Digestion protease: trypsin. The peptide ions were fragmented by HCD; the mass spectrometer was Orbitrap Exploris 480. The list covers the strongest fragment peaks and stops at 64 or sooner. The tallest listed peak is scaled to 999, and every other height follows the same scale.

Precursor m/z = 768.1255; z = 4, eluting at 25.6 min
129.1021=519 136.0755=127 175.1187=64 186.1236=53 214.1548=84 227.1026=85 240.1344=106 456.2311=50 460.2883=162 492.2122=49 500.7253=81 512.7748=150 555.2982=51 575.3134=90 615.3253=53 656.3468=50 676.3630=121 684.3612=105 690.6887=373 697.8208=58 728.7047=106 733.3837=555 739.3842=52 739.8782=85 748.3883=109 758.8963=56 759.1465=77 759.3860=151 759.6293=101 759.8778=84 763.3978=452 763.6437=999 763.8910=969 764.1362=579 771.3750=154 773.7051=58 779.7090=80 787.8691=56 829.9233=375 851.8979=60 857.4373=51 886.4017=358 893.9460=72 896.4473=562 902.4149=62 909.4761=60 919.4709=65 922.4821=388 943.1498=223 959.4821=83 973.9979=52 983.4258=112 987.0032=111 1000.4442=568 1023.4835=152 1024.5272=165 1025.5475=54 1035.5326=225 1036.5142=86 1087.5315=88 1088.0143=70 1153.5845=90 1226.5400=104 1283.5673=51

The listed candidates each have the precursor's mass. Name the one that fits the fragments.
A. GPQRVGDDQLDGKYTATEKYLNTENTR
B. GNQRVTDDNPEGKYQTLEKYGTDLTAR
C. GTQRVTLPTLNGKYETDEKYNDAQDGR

Chosen: B (GNQRVTDDNPEGKYQTLEKYGTDLTAR).

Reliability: confident, 99%
Fragment assignments: 136.0755 -> Y immonium, 175.1187 -> y1, 186.1236 -> internal GK, 227.1026 -> internal PE, 456.2311 -> b4, 460.2883 -> y4, 492.2122 -> b9-NH3++, 500.7253 -> b9++, 512.7748 -> y9++, 555.2982 -> b5, 575.3134 -> y5, 615.3253 -> y16+++, 656.3468 -> b6, 676.3630 -> y6, 684.3612 -> y12++, 690.6887 -> y18+++, 697.8208 -> b13-NH3++, 728.7047 -> y19+++, 733.3837 -> y7, 739.3842 -> y13-H2O++, 739.8782 -> y13-NH3++, 748.3883 -> y13++, 771.3750 -> b7, 779.7090 -> b20+++, 787.8691 -> b14++, 829.9233 -> y14++, 851.8979 -> b15++, 886.4017 -> b8, 896.4473 -> y8, 902.4149 -> b16++, 922.4821 -> y16++, 983.4258 -> b9-NH3, 987.0032 -> y17++, 1000.4442 -> b9, 1023.4835 -> b18++, 1035.5326 -> y18++, 1087.5315 -> b19++, 1153.5845 -> y10, 1226.5400 -> b11, 1283.5673 -> b12